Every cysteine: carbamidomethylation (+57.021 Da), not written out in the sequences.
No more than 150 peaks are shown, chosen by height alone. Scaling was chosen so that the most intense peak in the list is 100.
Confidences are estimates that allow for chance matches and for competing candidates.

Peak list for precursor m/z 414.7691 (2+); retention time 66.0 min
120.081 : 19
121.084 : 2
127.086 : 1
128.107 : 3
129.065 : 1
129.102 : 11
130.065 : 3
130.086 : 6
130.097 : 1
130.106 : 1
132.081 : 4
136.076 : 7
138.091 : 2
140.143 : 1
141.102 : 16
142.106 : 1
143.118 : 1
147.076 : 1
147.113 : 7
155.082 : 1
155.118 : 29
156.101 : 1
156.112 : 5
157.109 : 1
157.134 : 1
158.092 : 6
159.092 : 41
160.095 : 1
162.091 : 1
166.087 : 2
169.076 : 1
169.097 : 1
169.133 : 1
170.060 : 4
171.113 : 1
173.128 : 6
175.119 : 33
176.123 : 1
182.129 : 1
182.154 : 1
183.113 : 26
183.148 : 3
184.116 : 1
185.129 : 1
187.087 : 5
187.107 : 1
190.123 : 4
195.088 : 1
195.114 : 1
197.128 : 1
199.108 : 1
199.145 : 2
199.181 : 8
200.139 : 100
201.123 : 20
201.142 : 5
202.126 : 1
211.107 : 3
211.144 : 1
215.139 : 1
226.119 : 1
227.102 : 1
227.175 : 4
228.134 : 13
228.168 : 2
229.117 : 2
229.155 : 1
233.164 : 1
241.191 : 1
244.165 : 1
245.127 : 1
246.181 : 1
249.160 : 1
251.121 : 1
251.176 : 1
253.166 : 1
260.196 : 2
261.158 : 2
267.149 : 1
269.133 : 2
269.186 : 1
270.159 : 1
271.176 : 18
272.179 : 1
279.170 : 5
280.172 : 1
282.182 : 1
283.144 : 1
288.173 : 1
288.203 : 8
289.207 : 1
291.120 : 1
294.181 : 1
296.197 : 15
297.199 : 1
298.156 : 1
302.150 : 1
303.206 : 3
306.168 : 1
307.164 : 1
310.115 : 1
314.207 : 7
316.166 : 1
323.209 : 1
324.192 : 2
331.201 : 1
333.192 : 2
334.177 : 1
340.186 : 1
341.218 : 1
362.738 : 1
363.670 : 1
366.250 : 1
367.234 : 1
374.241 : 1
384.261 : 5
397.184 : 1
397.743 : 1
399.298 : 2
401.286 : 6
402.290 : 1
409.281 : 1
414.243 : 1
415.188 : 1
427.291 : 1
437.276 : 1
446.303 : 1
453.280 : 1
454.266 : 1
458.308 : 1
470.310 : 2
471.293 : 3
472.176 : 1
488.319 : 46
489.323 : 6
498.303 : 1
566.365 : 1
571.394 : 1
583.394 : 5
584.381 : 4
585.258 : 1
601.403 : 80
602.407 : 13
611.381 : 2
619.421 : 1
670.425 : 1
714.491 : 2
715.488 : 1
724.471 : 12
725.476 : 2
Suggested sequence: NIISLIR (prob. 99%)
PTMs: none
Formula: C37H69N11O10
Theoretical neutral mass: 827.5229 Da
Backbone bonds with an ion: 6 of 6
Protein: Adenylate/guanylate cyclase catalytic domain protein (TDE_0401, Q73QP2)
Species: Treponema denticola
Measured neutral mass: 827.524 Da
Order not fixed by the main ion series: none
Annotated peaks: 200.139 a2, 601.403 y5, 488.319 y4, 175.119 y1, 183.113 int IS-H2O, 201.123 int IS, 271.176 y2-NH3, 296.197 int IIS-H2O, 602.407 y5 13C, 228.134 b2, 199.181 int II-CO, 288.203 y2, 314.207 int IIS, 401.286 y3, 173.128 int IS-CO, 158.092 y1-NH3, 489.323 y4 13C, 384.261 y3-NH3, 583.394 y5-H2O, 201.142 a2 13C, 584.381 y5-NH3, 227.175 int II, 471.293 y4-NH3, 211.107 b2-NH3, 324.192 b3-NH3, 714.491 y6, 470.310 y4-H2O, 272.179 y2-NH3 13C, 157.109 y1-H2O, 341.218 b3, 297.199 int IIS-H2O 13C, 402.290 y3 13C, 184.116 int IS-H2O 13C, 427.291 int IISL, 176.123 y1 13C, 289.207 y2 13C, 715.488 y6 13C, 202.126 int IS 13C, 323.209 b3-H2O

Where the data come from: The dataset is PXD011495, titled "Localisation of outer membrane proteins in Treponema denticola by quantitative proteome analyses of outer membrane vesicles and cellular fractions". The sample analysed here came from Treponema denticola ATCC 35405. The sample: strain: ATCC 35405. Enzyme: trypsin. The measurements were made on Q Exactive.